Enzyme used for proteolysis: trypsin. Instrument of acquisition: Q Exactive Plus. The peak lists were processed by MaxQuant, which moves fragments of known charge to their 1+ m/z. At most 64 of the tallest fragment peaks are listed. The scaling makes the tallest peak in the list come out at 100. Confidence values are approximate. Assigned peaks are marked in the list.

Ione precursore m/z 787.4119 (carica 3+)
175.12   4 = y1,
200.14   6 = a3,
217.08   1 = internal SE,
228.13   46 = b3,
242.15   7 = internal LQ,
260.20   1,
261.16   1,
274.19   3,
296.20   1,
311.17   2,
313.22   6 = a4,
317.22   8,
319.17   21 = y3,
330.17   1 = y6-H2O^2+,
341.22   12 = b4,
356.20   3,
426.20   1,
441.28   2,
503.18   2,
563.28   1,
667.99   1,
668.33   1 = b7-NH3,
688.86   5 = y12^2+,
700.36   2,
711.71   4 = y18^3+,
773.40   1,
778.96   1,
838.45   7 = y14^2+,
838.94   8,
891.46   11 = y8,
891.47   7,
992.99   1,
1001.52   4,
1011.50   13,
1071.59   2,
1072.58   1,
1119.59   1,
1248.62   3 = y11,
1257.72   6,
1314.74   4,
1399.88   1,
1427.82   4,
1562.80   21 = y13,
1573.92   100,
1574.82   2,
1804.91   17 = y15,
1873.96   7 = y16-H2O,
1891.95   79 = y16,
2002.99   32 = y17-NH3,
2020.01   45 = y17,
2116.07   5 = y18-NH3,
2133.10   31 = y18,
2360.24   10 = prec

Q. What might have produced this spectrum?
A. GGILQSELWKELDLTSRDGSR
Certainty: 99%